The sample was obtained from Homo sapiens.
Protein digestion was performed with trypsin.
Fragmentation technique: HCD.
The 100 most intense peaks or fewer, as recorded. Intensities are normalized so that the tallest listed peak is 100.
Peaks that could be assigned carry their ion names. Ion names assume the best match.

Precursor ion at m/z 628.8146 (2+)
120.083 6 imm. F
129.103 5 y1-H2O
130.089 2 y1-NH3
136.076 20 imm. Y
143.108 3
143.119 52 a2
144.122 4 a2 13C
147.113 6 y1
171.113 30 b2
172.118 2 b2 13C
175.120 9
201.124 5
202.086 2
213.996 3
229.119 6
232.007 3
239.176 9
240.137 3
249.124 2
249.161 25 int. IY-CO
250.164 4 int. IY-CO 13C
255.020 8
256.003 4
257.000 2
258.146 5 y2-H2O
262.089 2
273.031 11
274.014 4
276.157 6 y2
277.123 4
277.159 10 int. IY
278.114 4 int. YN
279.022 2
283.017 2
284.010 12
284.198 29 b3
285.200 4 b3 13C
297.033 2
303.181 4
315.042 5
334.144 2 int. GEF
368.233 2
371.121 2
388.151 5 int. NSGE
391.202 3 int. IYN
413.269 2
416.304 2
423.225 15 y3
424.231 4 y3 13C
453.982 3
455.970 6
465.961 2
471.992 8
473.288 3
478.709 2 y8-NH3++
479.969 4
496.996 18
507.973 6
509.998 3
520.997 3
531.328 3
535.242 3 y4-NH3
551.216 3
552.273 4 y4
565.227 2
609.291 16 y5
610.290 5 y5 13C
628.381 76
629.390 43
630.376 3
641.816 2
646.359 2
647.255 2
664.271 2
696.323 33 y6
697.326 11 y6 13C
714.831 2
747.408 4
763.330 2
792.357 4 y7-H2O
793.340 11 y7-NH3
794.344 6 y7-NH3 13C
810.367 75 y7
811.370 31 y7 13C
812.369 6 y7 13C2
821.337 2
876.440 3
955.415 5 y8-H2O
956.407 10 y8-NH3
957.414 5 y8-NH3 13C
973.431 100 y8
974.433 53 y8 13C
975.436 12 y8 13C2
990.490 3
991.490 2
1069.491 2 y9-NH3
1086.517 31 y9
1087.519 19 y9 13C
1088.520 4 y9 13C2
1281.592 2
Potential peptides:
#1 GIIYNSGEFQ(deam)K (secure, 99%)
Mods: deamidation on Q10
Calculated mass: 1255.6085 Da
Backbone bonds with an ion: 9 of 10
From protein: G2/M phase-specific E3 ubiquitin-protein ligase (G2E3, Q7L622)
Measured neutral mass: 1255.615 Da
Order not shown by the fragments: G1-I2